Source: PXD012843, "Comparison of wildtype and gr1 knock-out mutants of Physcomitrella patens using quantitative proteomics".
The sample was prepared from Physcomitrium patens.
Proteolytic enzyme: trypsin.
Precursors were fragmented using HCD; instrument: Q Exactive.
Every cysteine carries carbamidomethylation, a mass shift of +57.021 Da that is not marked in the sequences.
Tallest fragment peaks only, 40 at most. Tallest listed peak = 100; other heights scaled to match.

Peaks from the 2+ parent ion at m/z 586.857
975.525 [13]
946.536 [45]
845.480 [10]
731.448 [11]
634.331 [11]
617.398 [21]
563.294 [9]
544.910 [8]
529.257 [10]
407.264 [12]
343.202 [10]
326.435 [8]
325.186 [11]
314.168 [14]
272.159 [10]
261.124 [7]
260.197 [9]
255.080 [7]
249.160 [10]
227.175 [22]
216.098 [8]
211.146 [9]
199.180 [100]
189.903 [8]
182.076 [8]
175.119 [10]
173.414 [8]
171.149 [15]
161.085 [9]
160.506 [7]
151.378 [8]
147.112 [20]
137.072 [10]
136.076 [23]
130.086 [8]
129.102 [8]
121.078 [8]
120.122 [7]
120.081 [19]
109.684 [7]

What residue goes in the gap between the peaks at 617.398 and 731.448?
The residue mass of asparagine (N) is 114.043, which matches the gap of 114.050.

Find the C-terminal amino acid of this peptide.
Lysine, symbol K.

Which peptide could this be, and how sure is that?
LITNNPIFLK
Reliability: confident

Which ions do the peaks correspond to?
- 147.112: y1
- 260.197: y2
- 407.264: y3
- 617.398: y5
- 731.448: y6
- 845.480: y7
- 946.536: y8
- 227.175: b2
- 129.102: y1-18
- 130.086: y1-17
- 199.180: a2
- 216.098: int. TN
- 325.186: int. NPI
- 120.081: immonium F

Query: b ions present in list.
b2.

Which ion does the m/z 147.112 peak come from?
The peak at m/z 147.112 comes from y1, that is, the last residue (K), charge 1+.

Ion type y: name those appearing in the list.
y1, y2, y3, y5, y6, y7 and y8.

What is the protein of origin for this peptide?
NAD(P)H-quinone oxidoreductase subunit H, chloroplastic (ndhH, Q6YXP7), residues 190 to 199.